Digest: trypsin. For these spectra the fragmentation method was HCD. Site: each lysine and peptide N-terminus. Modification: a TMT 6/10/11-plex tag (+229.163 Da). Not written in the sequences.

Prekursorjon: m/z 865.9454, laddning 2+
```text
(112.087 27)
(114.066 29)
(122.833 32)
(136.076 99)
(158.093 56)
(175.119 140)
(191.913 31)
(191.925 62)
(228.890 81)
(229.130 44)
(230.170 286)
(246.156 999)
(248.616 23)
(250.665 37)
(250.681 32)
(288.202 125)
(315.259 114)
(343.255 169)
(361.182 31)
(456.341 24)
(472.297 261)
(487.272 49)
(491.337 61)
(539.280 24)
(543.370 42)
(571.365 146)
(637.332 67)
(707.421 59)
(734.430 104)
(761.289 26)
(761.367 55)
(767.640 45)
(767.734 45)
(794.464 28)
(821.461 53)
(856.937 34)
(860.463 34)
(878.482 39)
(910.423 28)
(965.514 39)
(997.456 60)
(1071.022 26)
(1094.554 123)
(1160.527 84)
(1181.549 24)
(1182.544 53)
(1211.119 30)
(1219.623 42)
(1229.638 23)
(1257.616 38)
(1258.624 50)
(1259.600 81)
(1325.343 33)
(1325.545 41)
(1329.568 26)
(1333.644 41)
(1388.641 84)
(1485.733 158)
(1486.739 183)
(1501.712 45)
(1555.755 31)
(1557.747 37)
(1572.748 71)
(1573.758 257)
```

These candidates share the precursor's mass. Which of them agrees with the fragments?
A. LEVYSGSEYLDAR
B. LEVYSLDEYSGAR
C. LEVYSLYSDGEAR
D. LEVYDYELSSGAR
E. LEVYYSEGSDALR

Option A. Matched b and y ion counts: 19 for A, 13 for B, 13 for C, 11 for D and 11 for E.

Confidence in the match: very strong, 99%
Labelled peaks:
m/z 112.087: imm(R-NH3)
m/z 136.076: imm(Y)
m/z 158.093: y1-NH3
m/z 175.119: y1
m/z 229.130: y2-NH3
m/z 230.170: cleaved tag
m/z 246.156: y2
m/z 315.259: a1
m/z 343.255: b1
m/z 361.182: y3
m/z 472.297: b2
m/z 543.370: a3
m/z 571.365: b3
m/z 637.332: y5
m/z 734.430: b4
m/z 821.461: b5
m/z 856.937: p-H2O++
m/z 860.463: b6-H2O
m/z 878.482: b6
m/z 910.423: y8
m/z 965.514: b7
m/z 997.456: y9
m/z 1094.554: b8
m/z 1160.527: y10
m/z 1257.616: b9
m/z 1258.624: b9 M+1
m/z 1259.600: y11
m/z 1388.641: y12
m/z 1485.733: b11
m/z 1486.739: b11 M+1